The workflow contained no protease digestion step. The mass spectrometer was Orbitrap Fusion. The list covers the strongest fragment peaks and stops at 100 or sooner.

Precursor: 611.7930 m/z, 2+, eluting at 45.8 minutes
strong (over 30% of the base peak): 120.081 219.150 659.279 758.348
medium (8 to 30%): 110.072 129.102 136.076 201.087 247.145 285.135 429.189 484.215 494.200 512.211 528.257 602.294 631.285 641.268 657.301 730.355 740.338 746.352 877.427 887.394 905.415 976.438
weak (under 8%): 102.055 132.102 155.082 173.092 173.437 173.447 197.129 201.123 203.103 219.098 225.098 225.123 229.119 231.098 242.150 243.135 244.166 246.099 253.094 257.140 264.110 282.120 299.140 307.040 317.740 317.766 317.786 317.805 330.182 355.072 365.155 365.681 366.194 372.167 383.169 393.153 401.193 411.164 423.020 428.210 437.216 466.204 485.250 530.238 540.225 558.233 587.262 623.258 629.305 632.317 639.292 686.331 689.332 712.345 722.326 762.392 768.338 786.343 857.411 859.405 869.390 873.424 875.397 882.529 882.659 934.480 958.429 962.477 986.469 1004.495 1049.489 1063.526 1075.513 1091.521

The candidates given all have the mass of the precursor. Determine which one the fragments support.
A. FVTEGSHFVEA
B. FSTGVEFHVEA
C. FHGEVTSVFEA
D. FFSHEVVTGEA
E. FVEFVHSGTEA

Choice A, FVTEGSHFVEA. b and y ions matched to peaks: 11 for A, 5 for B, 6 for C, 3 for D and 5 for E.

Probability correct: 99%
Fragment assignments: [(219.150, "a2"), (120.081, "imm F"), (758.348, "b7"), (201.087, "y2-H2O"), (976.438, "y9"), (887.394, "b8-H2O"), (247.145, "b2"), (730.355, "a7"), (740.338, "b7-H2O"), (905.415, "b8"), (110.072, "imm H"), (602.294, "y5"), (429.189, "y8-H2O++"), (285.135, "int HF"), (746.352, "y7"), (877.427, "a8"), (282.120, "int GSH"), (231.098, "int TE"), (203.103, "int TE-CO"), (102.055, "imm E"), (958.429, "y9-H2O"), (257.140, "int HF-CO"), (689.332, "y6"), (986.469, "b9-H2O"), (875.397, "y8"), (411.164, "int EGSH"), (1004.495, "b9"), (229.119, "int VE"), (1075.513, "y10"), (372.167, "int SHF"), (219.098, "y2"), (225.098, "int SH"), (201.123, "int VT"), (264.110, "int GSH-H2O"), (330.182, "b3-H2O")]